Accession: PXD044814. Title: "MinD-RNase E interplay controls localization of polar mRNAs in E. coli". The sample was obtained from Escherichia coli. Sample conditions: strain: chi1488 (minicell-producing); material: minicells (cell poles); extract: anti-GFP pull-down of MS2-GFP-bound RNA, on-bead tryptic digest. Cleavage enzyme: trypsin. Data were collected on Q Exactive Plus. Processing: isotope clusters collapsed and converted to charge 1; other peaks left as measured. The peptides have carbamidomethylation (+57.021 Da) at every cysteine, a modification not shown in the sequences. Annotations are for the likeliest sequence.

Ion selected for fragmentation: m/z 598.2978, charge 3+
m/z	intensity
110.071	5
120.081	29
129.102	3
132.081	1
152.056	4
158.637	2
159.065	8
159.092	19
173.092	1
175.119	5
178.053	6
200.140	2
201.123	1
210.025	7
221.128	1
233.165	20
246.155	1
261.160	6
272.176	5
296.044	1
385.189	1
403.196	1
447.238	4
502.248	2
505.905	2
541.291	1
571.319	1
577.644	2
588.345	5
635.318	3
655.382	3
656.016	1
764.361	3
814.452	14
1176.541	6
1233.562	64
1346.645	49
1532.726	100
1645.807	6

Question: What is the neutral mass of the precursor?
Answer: The calculation (m/z − 1.00728) × 3 returns 1791.872 Da.

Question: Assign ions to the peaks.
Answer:
y1 +R 175.12
y5 571.32
y7 +SR 814.45
y10 +CSD 1176.54
y11 +G 1233.56
y12 +I 1346.65
y13 +W 1532.73
y14 +L 1645.81
b2 +FL 261.16
b3 +W 447.24
a2 233.17
Imm-F 120.08
Imm-W 159.09

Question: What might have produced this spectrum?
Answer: FLWIGCSDSRVPAER (confidence 99%)

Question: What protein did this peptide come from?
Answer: Carbonic anhydrase 2 (can, P61517), residues 37 to 51.

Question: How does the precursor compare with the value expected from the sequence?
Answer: The m/z calculates to 598.2982, so the error is -0.6 ppm.

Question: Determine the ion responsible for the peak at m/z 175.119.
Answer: The peak at m/z 175.119 is assigned to y1, which represents the last residue (R), charge 1+.

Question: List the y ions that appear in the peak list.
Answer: y1, y5, y7, y10, y11, y12, y13 and y14.